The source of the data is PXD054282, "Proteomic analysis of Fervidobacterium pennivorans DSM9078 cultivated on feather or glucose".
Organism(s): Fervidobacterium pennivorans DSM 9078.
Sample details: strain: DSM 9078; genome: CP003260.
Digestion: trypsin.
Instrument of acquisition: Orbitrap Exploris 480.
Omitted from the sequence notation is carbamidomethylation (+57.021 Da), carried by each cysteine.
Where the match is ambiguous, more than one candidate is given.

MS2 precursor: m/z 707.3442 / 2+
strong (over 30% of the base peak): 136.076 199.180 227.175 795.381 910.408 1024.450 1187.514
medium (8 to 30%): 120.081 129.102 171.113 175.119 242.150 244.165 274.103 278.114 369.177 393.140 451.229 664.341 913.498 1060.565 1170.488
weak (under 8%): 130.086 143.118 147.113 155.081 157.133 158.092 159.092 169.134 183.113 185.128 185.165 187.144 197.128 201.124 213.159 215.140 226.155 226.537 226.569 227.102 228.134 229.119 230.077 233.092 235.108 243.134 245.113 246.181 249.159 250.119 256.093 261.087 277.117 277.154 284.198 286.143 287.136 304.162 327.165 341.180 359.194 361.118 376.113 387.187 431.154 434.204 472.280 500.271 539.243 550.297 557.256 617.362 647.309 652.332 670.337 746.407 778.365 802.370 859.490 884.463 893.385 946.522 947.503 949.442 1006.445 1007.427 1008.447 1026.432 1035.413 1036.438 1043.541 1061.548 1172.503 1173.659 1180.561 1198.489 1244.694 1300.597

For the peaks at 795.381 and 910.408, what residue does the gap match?
The gap equals 115.027 and corresponds to aspartate (D), which has a residue mass of 115.027.

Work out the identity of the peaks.
- 1187.514: y(9)
- 199.180: a(2)
- 136.076: imm. Y
- 1024.450: y(8)
- 795.381: y(6)
- 910.408: y(7)
- 227.175: b(2)
- 175.119: y(1)
- 120.081: imm. F
- 664.341: y(5)
- 451.229: y(3)
- 1170.488: y(9)-NH3
- 393.140: internal-YND
- 278.114: internal-YN
- 550.297: y(4)
- 249.159: internal-IY-CO
- 1007.427: y(8)-NH3
- 1300.597: y(10)
- 304.162: y(2)
- 647.309: y(5)-NH3
- 434.204: y(3)-NH3
- 230.077: internal-ND
- 250.119: internal-YN-CO
- 277.154: internal-IY
- 361.118: internal-NDM
- 158.092: y(1)-NH3
- 893.385: y(7)-NH3
- 277.117: internal-FE
- 287.136: y(2)-NH3
- 1006.445: y(8)-H2O

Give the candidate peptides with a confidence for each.
LIYNDMNVFER
Match probability: 99%
Probably co-isolated: DGTLIPSAATEIPK, 2+, precursor 706.88. Ions: y(1) 147.113, y(2) 244.165, b(3) 274.103, b(4) 387.187, b(5) 500.271, y(9) 913.498